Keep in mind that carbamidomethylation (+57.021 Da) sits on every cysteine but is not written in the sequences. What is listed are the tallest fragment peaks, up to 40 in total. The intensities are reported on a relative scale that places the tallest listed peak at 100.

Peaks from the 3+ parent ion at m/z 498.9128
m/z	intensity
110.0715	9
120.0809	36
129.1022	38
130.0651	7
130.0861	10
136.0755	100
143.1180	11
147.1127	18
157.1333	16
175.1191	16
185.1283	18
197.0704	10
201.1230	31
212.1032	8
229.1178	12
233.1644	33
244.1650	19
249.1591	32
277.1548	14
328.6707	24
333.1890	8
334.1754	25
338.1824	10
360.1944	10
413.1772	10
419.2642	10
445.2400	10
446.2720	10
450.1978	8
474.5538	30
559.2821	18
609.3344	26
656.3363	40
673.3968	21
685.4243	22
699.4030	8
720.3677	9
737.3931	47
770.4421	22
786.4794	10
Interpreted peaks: 147.1127: y1 +K | 244.1650: y2 +P | 445.2400: y4 +SN | 559.2821: y5 +N | 656.3363: y6 +P | 328.6707: y6^2 | 277.1548: b2 +YL | 334.1754: b3 +G | 129.1022: y1-18 | 130.0861: y1-17 | 249.1591: a2 | 413.1772: internal PNSN | 136.0755: imm Y
Candidates:
  YLGLYNDPNSNPK: 0.99
Intensity explained: 44%; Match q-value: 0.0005; Protein: Electrogenic aspartate/glutamate antiporter SLC25A12, mitochondrial (Slc25a12, Q8BH59)

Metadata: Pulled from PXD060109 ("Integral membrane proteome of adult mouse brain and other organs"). Material from Mus musculus was analysed. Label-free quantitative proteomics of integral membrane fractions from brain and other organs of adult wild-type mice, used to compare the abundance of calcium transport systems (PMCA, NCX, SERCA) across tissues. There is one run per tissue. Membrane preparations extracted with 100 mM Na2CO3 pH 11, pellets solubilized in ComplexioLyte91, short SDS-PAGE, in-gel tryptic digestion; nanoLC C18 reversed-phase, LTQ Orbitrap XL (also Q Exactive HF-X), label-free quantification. Sample details: genotype: wild type; material: heart; extract: integral membrane fraction (carbonate-extracted); time: adult. The digesting enzyme was trypsin.